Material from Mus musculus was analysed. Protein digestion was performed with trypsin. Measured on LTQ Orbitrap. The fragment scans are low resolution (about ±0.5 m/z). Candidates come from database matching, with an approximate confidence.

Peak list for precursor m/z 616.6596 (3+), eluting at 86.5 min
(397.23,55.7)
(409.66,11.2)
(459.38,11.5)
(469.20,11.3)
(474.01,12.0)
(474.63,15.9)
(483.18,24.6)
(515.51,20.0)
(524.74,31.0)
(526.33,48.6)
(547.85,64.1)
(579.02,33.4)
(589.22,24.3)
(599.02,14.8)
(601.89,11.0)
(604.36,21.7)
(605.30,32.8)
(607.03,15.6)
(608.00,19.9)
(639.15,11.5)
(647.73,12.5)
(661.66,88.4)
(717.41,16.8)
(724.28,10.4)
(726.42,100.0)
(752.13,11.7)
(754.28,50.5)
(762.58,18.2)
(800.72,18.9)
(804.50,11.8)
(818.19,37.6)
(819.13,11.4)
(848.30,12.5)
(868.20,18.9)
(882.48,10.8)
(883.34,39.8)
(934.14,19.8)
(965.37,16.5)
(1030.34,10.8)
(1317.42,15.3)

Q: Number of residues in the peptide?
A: 15 residues in total.

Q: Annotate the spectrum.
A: 397.23 -> y3 +PFK(+6.02); 526.33 -> y4 +E; 639.15 -> y5 +L; 754.28 -> y6 +D; 883.34 -> y7 +E; 1030.34 -> y8 +F; 515.51 -> y8²⁺; 589.22 -> y9²⁺ +F; 752.13 -> y12²⁺ +NPD; 800.72 -> y13²⁺ +P; 459.38 -> b4; 818.19 -> b7 +PDF; 409.66 -> b7²⁺; 965.37 -> b8 +F; 483.18 -> b8²⁺; 547.85 -> b9²⁺ +E; 605.30 -> b10²⁺ +D; 661.66 -> b11²⁺ +L; 726.42 -> b12²⁺ +E; 717.41 -> b12-H2O²⁺; 474.63 -> b8-NH3²⁺ or b8-H2O²⁺; 848.30 -> b14²⁺ or y14-H2O²⁺; 819.13 -> b7 13C

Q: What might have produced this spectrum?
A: K(+6.02)IPNPDFFEDLEPFK(+6.02)
Assignment confidence: very strong, 99%

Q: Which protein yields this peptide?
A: Calnexin (Canx, P35564), residues 402 to 416.